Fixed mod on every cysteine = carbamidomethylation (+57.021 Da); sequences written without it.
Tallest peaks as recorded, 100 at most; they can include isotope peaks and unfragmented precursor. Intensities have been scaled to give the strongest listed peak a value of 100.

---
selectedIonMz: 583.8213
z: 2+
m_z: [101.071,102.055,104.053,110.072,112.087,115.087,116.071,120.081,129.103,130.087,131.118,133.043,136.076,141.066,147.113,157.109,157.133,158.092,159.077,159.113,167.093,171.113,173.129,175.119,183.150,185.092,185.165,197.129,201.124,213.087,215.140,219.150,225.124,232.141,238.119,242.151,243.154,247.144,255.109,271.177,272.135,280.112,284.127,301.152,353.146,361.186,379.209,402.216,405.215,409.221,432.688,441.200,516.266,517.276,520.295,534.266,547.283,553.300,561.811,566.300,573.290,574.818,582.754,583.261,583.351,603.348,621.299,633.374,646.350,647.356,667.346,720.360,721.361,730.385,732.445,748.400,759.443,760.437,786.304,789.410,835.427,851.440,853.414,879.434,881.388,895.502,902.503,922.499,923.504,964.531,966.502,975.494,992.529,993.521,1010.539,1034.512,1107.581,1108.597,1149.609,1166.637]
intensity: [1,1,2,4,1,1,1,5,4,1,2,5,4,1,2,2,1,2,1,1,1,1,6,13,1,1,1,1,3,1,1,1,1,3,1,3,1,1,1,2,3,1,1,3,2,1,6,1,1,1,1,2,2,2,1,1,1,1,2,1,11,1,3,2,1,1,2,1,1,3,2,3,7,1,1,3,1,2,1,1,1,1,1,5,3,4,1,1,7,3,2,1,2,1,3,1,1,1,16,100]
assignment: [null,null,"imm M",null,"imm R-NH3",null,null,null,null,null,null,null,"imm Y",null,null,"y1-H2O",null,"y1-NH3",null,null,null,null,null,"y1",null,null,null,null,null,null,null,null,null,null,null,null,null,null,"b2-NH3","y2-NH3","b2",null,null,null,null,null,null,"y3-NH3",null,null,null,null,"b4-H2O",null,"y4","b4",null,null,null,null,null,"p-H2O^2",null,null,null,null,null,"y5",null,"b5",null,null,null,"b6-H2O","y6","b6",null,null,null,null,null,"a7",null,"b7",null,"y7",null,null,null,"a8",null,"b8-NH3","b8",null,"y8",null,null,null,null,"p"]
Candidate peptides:
* RDYVITMIR (prob. 99%)
PTMs: none | Calculated mass: 1165.6278 Da | Share of listed intensity explained: 53% | Cleavages seen: 8 of 8 | Protein: Uncharacterized protein (Tb10.61.0540, Q387T8) | Position in protein: 67-75 | Precursor neutral mass: 1165.628 Da

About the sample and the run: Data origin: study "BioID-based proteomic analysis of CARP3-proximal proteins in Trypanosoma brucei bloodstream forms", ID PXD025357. The sample under study is from Trypanosoma brucei. Sample conditions: material: cells; time: bloodstream form. Digestion of the proteins employed trypsin. The data come from Q Exactive. Processing: isotope clusters collapsed and converted to charge 1; other peaks left as measured.